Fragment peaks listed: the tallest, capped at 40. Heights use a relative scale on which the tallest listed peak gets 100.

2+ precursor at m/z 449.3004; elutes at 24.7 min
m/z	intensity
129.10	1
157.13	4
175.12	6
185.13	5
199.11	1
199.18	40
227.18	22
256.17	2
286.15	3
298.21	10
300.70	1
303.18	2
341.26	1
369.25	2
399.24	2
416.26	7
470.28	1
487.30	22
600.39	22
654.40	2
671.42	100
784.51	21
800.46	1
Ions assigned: 175.12 y1 +R; 303.18 y2 +Q; 416.26 y3 +I; 487.30 y4 +A; 600.39 y5 +L; 300.70 y5^2+; 671.42 y6 +A; 784.51 y7 +L; 227.18 b2 +IL; 298.21 b3 +A; 286.15 y2-17; 399.24 y3-17; 470.28 y4-17; 654.40 y6-17; 199.18 a2; 157.13 LA-28 internal; 185.13 LA internal; 256.17 ALA internal; 369.25 LALA internal
Candidate: ILALAIQR
Est. probability: 99%
Also possible: none close
PTMs: none | Chemical formula: C41H76N12O10 | Calculated monoisotopic mass: 896.5807 Da | Mass error: +6.1 ppm | Bonds covered: 7 of 7 | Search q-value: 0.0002 | From protein: Ribonuclease Y (rny, A0A4P6HP30) | Location: 192-199 | Precursor neutral mass: 896.586 Da | Residues the ladder does not order: none

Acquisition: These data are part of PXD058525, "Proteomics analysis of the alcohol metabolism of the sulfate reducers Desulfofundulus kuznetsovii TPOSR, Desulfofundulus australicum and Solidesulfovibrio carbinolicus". Sample details: material: cells; genotype: wild type; treatment: electron donor: ethanol; dose: 20 mM; medium: sulfate basal medium with cobalt and vitamin B12; time: mid-exponential phase. Protease used: trypsin. These are HCD spectra acquired on Orbitrap Exploris 480.